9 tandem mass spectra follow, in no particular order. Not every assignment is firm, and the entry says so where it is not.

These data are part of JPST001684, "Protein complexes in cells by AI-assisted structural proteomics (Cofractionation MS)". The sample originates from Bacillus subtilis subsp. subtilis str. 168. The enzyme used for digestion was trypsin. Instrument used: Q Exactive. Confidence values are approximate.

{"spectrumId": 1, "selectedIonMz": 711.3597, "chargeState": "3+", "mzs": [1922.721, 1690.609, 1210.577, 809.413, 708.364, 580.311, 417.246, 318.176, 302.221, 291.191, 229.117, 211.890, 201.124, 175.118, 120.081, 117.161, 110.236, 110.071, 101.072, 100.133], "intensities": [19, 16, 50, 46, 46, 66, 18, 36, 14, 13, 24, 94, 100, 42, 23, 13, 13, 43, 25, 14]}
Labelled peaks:
175.118 → y1+
318.176 → y2+
417.246 → y3+
580.311 → y4+
708.364 → y5+
809.413 → y6+
229.117 → b2+
1210.577 → b10+
201.124 → a2+
101.072 → immonium Q
110.071 → immonium H
120.081 → immonium F
Call: DLFQHPTIEELTQYVE(+14.02)R (prob. 0.90)
Modified residues: methylation on E16 | Error: -0.6 ppm | Intensity explained: 73% | Backbone bonds with an ion: 8 of 16

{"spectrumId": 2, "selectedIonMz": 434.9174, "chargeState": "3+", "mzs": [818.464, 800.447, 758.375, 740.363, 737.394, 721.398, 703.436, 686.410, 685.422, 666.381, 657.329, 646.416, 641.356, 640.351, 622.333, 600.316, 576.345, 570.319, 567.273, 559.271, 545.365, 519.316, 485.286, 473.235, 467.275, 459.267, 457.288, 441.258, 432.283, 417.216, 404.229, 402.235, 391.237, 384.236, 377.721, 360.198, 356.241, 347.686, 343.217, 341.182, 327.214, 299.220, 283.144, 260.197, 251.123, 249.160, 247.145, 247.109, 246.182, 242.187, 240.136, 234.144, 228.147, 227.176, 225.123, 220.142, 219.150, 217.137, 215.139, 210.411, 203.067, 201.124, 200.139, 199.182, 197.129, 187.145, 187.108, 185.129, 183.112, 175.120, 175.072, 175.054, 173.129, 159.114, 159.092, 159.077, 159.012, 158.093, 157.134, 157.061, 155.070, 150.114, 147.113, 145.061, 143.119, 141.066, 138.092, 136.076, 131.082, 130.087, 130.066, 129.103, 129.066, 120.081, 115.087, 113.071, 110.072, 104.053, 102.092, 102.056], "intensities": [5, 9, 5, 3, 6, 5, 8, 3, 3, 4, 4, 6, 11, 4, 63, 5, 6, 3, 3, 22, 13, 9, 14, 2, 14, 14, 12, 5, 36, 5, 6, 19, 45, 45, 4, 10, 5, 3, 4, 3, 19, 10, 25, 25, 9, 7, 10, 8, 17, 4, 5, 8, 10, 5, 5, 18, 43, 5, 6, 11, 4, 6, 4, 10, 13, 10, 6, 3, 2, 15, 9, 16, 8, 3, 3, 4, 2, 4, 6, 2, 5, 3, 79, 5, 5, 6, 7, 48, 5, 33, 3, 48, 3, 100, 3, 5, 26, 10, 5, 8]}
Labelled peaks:
147.113 → y1+
246.182 → y2+
173.129 → y3++
432.283 → y4+
545.365 → y5+
646.416 → y6+
703.436 → y7+
818.464 → y8+
228.147 → b2+
327.214 → b3+
384.236 → b4+
485.286 → b5+
600.316 → b6+
657.329 → b7+
758.375 → b8+
129.103 → y1-H2O+
130.087 → y1-NH3+
685.422 → y7-H2O+
686.410 → y7-NH3+
343.217 → y7-H2O++
800.447 → y8-H2O+
467.275 → b5-H2O+
234.144 → b5-H2O++
740.363 → b8-H2O+
299.220 → a3+
356.241 → a4+
457.288 → a5+
Call: RAVGTN(+0.98)GTLSVVK (prob. 0.99)
Modified residues: deamidation on N6 | Error: +0.0 ppm | Intensity explained: 34% | Backbone bonds with an ion: 11 of 12

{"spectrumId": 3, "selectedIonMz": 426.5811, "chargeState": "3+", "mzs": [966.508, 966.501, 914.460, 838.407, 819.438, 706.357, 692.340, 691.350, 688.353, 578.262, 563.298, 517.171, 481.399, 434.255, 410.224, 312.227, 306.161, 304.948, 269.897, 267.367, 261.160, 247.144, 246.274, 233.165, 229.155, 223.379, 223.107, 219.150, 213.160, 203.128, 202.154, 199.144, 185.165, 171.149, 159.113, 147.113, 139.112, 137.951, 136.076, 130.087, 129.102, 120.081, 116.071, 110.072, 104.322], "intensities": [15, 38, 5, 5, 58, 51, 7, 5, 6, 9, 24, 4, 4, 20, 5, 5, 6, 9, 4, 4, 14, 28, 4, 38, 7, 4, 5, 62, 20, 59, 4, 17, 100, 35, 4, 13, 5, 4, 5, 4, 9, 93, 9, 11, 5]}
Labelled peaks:
147.113 → y1+
434.255 → y3+
563.298 → y4+
706.357 → y5+
819.438 → y6+
410.224 → y6++
966.508 → y7+
213.160 → b2+
312.227 → b3+
129.102 → y1-H2O+
130.087 → y1-NH3+
185.165 → a2+
171.149 → internal VV-CO
199.144 → internal VV
219.150 → internal VF-CO
233.165 → internal FI-CO
247.144 → internal VF
261.160 → internal FI
120.081 → immonium F
Call: IVVFIE(+14.02)EMRK (prob. 0.90)
Modified residues: methylation on E6 | Error: +0.1 ppm | Intensity explained: 72% | Backbone bonds with an ion: 7 of 9

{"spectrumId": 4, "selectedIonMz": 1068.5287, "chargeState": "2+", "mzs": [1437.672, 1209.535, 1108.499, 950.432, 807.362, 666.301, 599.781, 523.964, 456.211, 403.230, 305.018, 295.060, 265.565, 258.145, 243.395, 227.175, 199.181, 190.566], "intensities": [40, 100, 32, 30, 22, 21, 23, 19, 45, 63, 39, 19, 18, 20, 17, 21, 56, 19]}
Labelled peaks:
403.230 → y4+
807.362 → y8+
950.432 → y9+
1108.499 → y11+
1209.535 → y12+
227.175 → b2+
258.145 → y2-NH3+
199.181 → a2+
Call: ILSESGLNITSAE(+14.02)SMADGAQK (prob. 0.40)

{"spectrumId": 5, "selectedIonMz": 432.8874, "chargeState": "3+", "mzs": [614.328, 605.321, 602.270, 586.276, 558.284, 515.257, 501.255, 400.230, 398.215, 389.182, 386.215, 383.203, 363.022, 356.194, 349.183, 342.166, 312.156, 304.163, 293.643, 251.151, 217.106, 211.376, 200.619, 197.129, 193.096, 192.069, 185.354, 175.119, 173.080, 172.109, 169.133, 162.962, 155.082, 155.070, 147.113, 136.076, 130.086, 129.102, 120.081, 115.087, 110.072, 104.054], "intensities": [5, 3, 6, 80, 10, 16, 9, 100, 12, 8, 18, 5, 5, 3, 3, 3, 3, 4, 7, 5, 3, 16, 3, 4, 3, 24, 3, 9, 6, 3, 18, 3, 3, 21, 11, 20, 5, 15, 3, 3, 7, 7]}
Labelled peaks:
400.230 → y3+
200.619 → y3++
515.257 → y4+
614.328 → y5+
356.194 → y6++
398.215 → b4+
586.276 → b6+
293.643 → b6++
342.166 → b7++
172.109 → y1-NH3+
383.203 → y3-NH3+
558.284 → a6+
155.082 → internal PG
169.133 → internal PV-CO
197.129 → internal PV
312.156 → internal PVD
104.054 → immonium M
Call: RPGSMGPVDPNR(+14.02) (prob. 0.30)

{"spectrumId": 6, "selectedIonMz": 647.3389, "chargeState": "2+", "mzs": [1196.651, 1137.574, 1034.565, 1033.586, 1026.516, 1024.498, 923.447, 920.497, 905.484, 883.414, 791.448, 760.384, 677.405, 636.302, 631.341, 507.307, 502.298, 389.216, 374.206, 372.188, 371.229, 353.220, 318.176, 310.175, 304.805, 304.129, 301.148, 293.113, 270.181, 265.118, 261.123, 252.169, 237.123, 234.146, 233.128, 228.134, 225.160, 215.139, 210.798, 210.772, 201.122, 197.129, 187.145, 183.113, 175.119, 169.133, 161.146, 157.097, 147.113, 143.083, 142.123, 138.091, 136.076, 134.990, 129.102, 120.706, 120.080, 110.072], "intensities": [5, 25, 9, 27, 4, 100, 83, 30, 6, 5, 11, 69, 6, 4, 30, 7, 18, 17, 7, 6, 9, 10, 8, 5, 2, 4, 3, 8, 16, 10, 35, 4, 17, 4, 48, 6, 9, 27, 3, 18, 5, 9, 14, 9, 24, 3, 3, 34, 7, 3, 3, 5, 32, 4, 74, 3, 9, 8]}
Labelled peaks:
175.119 → y1+
318.176 → y2+
389.216 → y3+
502.298 → y4+
631.341 → y5+
760.384 → y6+
923.447 → y7+
1024.498 → y8+
1137.574 → y9+
157.097 → b2+
270.181 → b3+
371.229 → b4+
301.148 → y2-NH3+
372.188 → y3-NH3+
252.169 → b3-H2O+
353.220 → b4-H2O+
129.102 → a2+
187.145 → internal LT-CO
197.129 → internal LT-H2O
215.139 → internal LT
237.123 → internal TY-CO
265.118 → internal TY
293.113 → internal YE
136.076 → immonium Y
Call: GVLTYEEIAE(+14.02)R (prob. 0.90)
Modified residues: methylation on E10 | Error: +1.6 ppm | Intensity explained: 67% | Backbone bonds with an ion: 9 of 10

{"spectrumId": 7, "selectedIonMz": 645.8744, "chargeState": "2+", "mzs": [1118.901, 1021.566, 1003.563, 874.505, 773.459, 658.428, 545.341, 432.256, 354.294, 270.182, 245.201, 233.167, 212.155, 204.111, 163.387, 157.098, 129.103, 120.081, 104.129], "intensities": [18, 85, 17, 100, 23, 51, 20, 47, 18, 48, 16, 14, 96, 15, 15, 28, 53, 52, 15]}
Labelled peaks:
432.256 → y4+
545.341 → y5+
658.428 → y6+
773.459 → y7+
874.505 → y8+
1021.566 → y9+
157.098 → b2+
270.182 → b3+
1003.563 → y9-H2O+
129.103 → a2+
120.081 → immonium F
Call: GVIFTDILTAAR(+14.02) (prob. 0.85)
Modified residues: methylation on R12 | Error: -0.1 ppm | Intensity explained: 72% | Backbone bonds with an ion: 7 of 11

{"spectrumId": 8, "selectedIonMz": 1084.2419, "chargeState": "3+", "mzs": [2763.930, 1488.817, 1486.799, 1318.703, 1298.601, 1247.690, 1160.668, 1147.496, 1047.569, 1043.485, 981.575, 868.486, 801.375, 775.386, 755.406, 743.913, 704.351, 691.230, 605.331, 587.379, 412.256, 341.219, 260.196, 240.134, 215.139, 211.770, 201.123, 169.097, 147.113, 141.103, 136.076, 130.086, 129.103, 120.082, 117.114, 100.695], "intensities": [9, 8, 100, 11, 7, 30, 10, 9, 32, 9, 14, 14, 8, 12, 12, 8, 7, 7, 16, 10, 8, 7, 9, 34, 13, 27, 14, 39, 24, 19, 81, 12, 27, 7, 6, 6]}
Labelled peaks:
147.113 → y1+
260.196 → y2+
587.379 → y5+
1047.569 → y9+
1160.668 → y10+
1247.690 → y11+
1486.799 → y14+
743.913 → y14++
755.406 → b8+
868.486 → b9+
981.575 → b10+
605.331 → b13++
129.103 → y1-H2O+
130.086 → y1-NH3+
169.097 → b2-NH3+
201.123 → internal SL
215.139 → internal LT
240.134 → internal APA
341.219 → internal NLL
136.076 → immonium Y
Call: KGGGEIVNLLGNGSAYYAPAASLTEMVE(+14.02)AILK (prob. 0.35)

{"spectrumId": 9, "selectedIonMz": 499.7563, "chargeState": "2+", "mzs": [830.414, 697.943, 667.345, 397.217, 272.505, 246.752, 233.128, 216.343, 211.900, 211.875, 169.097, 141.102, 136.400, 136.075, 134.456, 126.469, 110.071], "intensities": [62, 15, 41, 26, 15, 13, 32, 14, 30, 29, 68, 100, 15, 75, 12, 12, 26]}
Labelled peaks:
397.217 → y4+
667.345 → y8+
830.414 → y9+
169.097 → b2+
141.102 → a2+
110.071 → immonium H
136.075 → immonium Y
Call: APYGGGVHGAL (prob. 0.85)
Modified residues: none | Error: -0.1 ppm | Intensity explained: 68% | Backbone bonds with an ion: 3 of 10